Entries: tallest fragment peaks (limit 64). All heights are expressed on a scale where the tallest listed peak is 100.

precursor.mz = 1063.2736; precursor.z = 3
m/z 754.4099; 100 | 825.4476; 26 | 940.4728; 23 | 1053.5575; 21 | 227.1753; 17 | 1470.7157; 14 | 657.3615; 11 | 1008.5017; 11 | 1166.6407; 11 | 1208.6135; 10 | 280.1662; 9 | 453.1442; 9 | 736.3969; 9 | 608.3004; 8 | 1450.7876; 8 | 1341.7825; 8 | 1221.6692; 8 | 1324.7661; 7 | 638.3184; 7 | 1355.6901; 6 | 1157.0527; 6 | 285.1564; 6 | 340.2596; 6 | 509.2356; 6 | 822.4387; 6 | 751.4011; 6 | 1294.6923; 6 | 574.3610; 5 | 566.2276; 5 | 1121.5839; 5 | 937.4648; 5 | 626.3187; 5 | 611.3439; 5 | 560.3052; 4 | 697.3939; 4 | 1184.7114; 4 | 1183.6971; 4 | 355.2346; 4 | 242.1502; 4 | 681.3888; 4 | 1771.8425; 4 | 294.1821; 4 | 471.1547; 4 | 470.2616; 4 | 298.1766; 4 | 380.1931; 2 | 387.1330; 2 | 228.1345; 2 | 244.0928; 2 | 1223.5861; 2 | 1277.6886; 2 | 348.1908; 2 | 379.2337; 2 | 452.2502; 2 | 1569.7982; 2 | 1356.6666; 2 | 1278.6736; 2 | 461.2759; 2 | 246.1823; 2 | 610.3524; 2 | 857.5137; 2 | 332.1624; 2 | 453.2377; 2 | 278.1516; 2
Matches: {"LLLFSPSVVNLGTPLSVGVQLLDAPPGQEVK": "very strong, 99%"}
Calculated mass: 3186.7904 Da; Precursor error: +2.7 ppm; Explained intensity: 66%; Cleavages seen: 16 of 30; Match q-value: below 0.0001; Observed mass: 3186.799 Da; Order not fixed by the main ion series: F4-S5, P6-V8, V9-T13, P14-V17, G27-E29, V30-K31
Annotated peaks:
- b2, 227.1753
- internal-NL, 228.1345
- internal-QL, 242.1502
- y2, 246.1823
- internal-PLS-H2O, 280.1662
- internal-NLG, 285.1564
- internal-PLS, 298.1766
- internal-FSP, 332.1624
- b3, 340.2596
- internal-LFS, 348.1908
- internal-QLL, 355.2346
- internal-PPGQ, 380.1931
- internal-LLFS, 461.2759
- internal-QLLD, 470.2616
- internal-PPGQE, 509.2356
- y5, 560.3052
- b5, 574.3610
- internal-PPGQEV, 608.3004
- internal-PSVVNL, 610.3524
- y6, 657.3615
- y13++, 697.3939
- y7-H2O, 736.3969
- y7, 754.4099
- y8, 825.4476
- b8, 857.5137
- y9, 940.4728
- y10, 1053.5575
- y11, 1166.6407
- y12, 1294.6923
- b13, 1341.7825
- y14, 1450.7876

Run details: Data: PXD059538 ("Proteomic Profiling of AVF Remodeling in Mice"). Species of origin: Mus musculus. Sample conditions: material: inferior vena cava tissue; time: postoperative day 7. Proteins were proteolysed with trypsin. Note that the instrument was Q Exactive HF.